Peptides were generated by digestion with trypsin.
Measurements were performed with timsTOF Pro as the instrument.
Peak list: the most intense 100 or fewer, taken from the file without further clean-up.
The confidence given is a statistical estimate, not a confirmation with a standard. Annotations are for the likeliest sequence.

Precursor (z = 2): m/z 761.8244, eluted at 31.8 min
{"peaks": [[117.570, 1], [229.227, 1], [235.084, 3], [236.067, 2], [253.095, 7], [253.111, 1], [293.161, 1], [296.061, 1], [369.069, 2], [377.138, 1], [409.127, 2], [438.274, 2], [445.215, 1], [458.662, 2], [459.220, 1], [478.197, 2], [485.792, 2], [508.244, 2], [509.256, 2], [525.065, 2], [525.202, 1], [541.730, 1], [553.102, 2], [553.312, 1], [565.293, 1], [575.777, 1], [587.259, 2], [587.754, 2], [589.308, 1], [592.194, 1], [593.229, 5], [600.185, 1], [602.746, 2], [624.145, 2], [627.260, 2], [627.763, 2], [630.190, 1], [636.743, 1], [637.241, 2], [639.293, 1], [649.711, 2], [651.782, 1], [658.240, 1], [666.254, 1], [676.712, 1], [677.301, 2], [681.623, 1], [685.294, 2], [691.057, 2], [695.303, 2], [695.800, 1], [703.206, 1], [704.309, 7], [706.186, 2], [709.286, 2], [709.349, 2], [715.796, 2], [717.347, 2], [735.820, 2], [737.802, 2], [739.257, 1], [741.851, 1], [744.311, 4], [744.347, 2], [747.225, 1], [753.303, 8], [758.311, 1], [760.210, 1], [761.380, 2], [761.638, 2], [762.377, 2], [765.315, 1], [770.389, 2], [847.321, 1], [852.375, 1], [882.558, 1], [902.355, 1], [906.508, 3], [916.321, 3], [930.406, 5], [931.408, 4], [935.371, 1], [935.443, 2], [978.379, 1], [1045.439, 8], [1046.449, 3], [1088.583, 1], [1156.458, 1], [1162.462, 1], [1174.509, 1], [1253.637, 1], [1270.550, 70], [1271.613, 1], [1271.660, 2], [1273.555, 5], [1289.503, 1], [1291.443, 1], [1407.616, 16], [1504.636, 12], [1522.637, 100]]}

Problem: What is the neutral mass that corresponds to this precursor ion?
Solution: 1521.634 Da, obtained as 2 × (m/z − 1.00728).

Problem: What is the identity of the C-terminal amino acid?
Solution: Arginine (R).

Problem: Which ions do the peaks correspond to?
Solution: 235.084 -> b2-H2O | 253.095 -> b2 | 377.138 -> b6++ | 458.662 -> b7++ | 478.197 -> b4 | 508.244 -> y4 | 587.259 -> y9++ | 589.308 -> y5-H2O | 593.229 -> b5 | 627.260 -> y10-NH3++ | 627.763 -> y10-NH3++ isotope | 637.241 -> b10-H2O++ | 666.254 -> b11-NH3++ | 695.303 -> y11-H2O++ | 695.800 -> y11-H2O++ isotope | 704.309 -> y11++ | 753.303 -> prec-NH3++ | 770.389 -> y6 | 916.321 -> b7 | 930.406 -> y7 | 931.408 -> y7 isotope | 1045.439 -> y8 | 1046.449 -> y8 isotope | 1156.458 -> y9-NH3 | 1162.462 -> b9 | 1270.550 -> y10 | 1407.616 -> y11 | 1522.637 -> prec

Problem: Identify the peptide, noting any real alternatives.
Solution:
- DHPQDC[Carbamidomethyl]YVFEGR	very strong, 99%